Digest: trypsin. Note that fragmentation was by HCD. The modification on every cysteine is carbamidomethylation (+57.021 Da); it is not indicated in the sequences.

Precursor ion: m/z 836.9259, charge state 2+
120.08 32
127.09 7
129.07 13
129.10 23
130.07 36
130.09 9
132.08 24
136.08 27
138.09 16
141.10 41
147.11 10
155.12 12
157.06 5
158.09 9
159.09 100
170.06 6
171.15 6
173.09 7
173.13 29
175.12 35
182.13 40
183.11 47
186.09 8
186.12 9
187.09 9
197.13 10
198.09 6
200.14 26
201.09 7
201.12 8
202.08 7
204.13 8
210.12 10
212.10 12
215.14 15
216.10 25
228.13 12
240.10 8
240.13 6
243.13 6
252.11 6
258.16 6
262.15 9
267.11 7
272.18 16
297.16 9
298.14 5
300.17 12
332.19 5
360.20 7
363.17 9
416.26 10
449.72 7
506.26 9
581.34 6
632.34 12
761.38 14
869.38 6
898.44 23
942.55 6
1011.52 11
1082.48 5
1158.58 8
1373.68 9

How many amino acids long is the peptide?
Its length is 14 residues.

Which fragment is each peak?
y1 +R: 175.12
y4 +AGL: 416.26
y6 +SE: 632.34
y7 +E: 761.38
y8 +H: 898.44
y8 2+: 449.72
y9 +L: 1011.52
y9 2+: 506.26
y10 +F: 1158.58
y12 +SQ: 1373.68
b2 +IW: 300.17
y1-NH3: 158.09
a2: 272.18
internal-SQF: 363.17
imm F: 120.08
imm W: 159.09

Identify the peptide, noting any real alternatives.
  IWSQFLHESEAGLR | high

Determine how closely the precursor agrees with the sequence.
The calculated m/z comes out at 836.9257, for an error of +0.2 ppm.

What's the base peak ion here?
The ion at m/z 159.09 is imm W, corresponding to the immonium ion of tryptophan.